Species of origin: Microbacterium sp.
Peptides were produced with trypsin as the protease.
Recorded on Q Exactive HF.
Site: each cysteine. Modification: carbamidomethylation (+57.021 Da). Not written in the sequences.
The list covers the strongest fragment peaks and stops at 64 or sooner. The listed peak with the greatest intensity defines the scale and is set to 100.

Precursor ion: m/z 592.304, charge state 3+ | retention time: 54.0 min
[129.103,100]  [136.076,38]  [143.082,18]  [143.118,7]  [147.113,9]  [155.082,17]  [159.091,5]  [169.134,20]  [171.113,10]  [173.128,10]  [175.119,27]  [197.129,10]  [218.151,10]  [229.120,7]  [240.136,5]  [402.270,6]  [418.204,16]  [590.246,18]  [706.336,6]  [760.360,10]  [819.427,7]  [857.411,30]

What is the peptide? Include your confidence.
LDEKGYIVPGLGDAGDR
Reliability: 99%
Other contenders: none

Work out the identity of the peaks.
y1 = 175.119 | y4 = 418.204 | y6 = 590.246 | y8 = 760.360 | y9 = 857.411 | b2 = 229.120 | b6 = 706.336 | b7 = 819.427 | GL-CO internal = 143.118 | PG internal = 155.082 | VP-CO internal = 169.134 | GL internal = 171.113 | VP internal = 197.129 | imm(Y) = 136.076